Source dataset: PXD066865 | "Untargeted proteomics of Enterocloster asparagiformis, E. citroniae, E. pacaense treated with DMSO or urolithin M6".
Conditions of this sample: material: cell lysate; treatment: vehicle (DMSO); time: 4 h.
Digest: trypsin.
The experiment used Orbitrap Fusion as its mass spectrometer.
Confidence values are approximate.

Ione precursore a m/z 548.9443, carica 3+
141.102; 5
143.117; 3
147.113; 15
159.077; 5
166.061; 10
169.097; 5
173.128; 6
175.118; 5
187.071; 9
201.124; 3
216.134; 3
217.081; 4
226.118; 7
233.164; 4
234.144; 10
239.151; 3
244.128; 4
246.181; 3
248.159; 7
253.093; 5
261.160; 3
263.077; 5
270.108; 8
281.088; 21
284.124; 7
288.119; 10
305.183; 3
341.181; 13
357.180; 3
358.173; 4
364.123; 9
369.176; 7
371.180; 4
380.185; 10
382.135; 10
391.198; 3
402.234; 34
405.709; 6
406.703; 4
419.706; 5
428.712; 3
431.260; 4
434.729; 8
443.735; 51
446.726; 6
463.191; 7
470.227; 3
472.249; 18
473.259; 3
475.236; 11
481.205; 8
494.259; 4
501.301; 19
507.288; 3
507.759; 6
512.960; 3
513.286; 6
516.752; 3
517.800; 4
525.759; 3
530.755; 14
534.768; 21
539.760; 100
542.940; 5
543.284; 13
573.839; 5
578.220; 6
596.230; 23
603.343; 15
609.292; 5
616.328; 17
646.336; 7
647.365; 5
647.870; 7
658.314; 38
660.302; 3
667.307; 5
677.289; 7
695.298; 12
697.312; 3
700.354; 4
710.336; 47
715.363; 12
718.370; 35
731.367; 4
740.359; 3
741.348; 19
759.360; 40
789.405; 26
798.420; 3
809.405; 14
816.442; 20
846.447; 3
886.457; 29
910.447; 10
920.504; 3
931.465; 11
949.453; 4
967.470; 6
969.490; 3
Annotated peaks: 147.113 [y1]; 246.181 [y2]; 431.260 [y4]; 216.134 [y4^2]; 603.343 [y6]; 718.370 [y7]; 789.405 [y8]; 886.457 [y9]; 443.735 [y9^2]; 494.259 [y10^2]; 472.249 [b4]; 543.284 [b5]; 658.314 [b6]; 759.360 [b7]; 380.185 [b7^2]; 428.712 [b8^2]; 700.354 [y7-H2O]; 434.729 [y9-H2O^2]; 969.490 [y10-H2O]; 239.151 [b2-NH3]; 741.348 [b7-H2O]; 371.180 [b7-H2O^2]; 419.706 [b8-H2O^2]; 731.367 [a7]; 542.940 [p-H2O^3]; 270.108 [int(TN[+0.9840]A-H2O)]; 284.124 [int(PAD)]; 288.119 [int(TN[+0.9840]A)]; 358.173 [int(TANA)]
Ranking:
- VRTN[+0.9840]ADTPADTANAVK [fairly high]
Elemental formula: C67H113N21O27
Explained intensity: 37%
Cleavages seen: 10 of 15
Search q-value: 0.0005
Protein match: Pyruvate, phosphate dikinase (ppdK, C0CX47)
Position in protein: 538-553
Protein's organism: [Clostridium] asparagiforme
Neutral mass: 1643.811 Da